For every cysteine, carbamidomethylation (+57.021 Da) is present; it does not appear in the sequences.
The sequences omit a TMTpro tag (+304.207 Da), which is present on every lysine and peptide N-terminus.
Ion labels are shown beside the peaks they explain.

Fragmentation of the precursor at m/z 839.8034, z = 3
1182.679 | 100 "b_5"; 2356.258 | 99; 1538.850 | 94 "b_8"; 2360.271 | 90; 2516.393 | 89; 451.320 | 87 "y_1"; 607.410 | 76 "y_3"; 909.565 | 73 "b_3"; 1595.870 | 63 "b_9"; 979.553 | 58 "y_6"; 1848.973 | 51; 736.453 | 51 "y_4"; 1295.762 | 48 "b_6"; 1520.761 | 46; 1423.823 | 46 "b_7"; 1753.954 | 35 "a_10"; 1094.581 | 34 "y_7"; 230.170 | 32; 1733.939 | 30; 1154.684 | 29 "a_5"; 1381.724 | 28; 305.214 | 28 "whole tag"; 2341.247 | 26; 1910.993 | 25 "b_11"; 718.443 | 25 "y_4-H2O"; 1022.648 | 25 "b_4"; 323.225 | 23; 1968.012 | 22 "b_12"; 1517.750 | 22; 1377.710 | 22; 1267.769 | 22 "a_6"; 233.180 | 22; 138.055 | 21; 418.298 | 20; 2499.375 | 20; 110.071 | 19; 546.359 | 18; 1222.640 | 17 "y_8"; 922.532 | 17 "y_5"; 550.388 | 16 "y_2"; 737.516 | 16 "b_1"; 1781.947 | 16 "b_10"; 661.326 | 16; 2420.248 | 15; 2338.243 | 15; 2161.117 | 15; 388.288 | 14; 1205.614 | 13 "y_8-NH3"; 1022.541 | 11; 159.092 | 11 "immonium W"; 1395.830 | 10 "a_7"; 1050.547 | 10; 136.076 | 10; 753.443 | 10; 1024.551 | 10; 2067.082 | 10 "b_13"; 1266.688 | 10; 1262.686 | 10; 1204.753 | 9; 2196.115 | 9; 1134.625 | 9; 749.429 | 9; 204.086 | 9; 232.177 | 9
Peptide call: KGDICIQDGWEGVK [very high]
Backbone bonds with an ion: 12 of 13; From protein: small monomeric GTPase (Rab39a, D3ZZP2); Residues: 181-194; Precursor neutral mass: 2516.388 Da; Order not fixed by the main ion series: G2-D3

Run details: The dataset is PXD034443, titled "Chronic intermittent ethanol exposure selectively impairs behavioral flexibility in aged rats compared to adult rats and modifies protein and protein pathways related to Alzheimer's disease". Sample species: Rattus norvegicus. Conditions of this sample: material: hippocampus; time: aged (70 weeks old at start); tmt mix: ethanol gavage and water gavage rats; fraction: 17. Proteolysis: trypsin. Acquisition instrument: Q Exactive HF.